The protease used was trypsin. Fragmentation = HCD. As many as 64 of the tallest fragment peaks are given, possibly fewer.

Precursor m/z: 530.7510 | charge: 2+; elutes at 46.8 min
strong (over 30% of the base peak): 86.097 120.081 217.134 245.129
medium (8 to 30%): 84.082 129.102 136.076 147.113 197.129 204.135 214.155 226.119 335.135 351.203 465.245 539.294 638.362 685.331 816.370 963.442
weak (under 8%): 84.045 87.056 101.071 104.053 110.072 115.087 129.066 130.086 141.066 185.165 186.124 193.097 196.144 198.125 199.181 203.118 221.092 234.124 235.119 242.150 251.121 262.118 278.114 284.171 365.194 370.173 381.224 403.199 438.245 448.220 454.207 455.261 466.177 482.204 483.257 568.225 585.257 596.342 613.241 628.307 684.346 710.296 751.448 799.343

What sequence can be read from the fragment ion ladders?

For the precursor at m/z 530.7510 in charge state 2+, the neutral mass is 1059.487 Da.

The y series goes from the C-terminus, and its starting value is water plus a proton (19.018):
y1 147.113: +128.095 = K
y2 204.135: +57.022 = G
y3 351.203: +147.068 = F
y4 465.245: +114.042 = N
y5 628.307: +163.062 = Y
y6 685.331: +57.024 = G
y7 816.370: +131.039 = M
y8 963.442: +147.072 = F
The last y ion falls 97.05 short of MH+, which corresponds to P

b series, reading in from the N-terminus, initial value a proton (1.007):
b2 245.129: +244.122 = a gap (could be F + P, or L/I + M, in either order)
b? 710.296: +465.167 = a gap of unknown composition
Final b -> MH+ less water: 332.19 = a gap of unknown composition

The spectrum matches PFMGYNFGK, whose calculated mass is 1059.485 Da.

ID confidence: high
Fragment matches: 147.113 is y1, 204.135 is y2, 351.203 is y3, 465.245 is y4, 628.307 is y5, 685.331 is y6, 816.370 is y7, 963.442 is y8, 245.129 is b2, 710.296 is b6, 129.102 is y1-H2O, 130.086 is y1-NH3, 186.124 is y2-H2O, 448.220 is y4-NH3, 799.343 is y7-NH3, 217.134 is a2, 193.097 is int GY-CO, 221.092 is int GY, 234.124 is int NF-CO, 262.118 is int NF, 278.114 is int YN, 335.135 is int GYN, 466.177 is int MGYN, 482.204 is int GYNF, 84.082 is Imm-K-NH3, 87.056 is Imm-N, 104.053 is Imm-M, 120.081 is Imm-F, 136.076 is Imm-Y